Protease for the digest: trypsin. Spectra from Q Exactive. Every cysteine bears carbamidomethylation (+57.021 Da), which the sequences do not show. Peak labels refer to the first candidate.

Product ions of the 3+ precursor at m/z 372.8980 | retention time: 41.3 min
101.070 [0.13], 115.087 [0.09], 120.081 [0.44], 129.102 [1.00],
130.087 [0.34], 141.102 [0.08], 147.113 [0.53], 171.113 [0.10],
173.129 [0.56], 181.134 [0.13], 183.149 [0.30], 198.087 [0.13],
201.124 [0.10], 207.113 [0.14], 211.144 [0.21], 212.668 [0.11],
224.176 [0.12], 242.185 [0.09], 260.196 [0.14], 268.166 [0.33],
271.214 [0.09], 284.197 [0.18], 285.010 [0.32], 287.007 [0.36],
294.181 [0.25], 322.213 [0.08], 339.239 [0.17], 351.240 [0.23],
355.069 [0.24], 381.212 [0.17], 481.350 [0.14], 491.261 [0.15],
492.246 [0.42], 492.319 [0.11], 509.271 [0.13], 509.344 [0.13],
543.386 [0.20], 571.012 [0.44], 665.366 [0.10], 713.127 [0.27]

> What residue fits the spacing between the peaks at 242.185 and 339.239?
Difference 97.054, in line with proline (P) (residue mass 97.053).

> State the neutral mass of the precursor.
Using (m/z − 1.00728) × 3, the mass is 1115.672 Da.

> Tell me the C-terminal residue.
Lysine, symbol K.

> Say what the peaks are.
m/z 129.10: y1-H2O
m/z 147.11: y1
m/z 120.08: F immonium
m/z 492.25: y4-NH3
m/z 130.09: y1-NH3
m/z 268.17: internal PIG
m/z 294.18: y2
m/z 381.21: y3
m/z 339.24: b3
m/z 491.26: y4-H2O
m/z 481.35: a5
m/z 509.27: y4
m/z 101.07: Q immonium
m/z 509.34: b5
m/z 224.18: b2-H2O
m/z 492.32: b5-NH3
m/z 665.37: y6
m/z 242.19: b2
m/z 322.21: b3-NH3

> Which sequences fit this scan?
KLPIGVQSFK
Assignment confidence: 99%
Next best: none

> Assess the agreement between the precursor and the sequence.
The error is +1.7 ppm relative to the theoretical m/z of 372.8974.

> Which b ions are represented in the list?
b2, b3 and b5.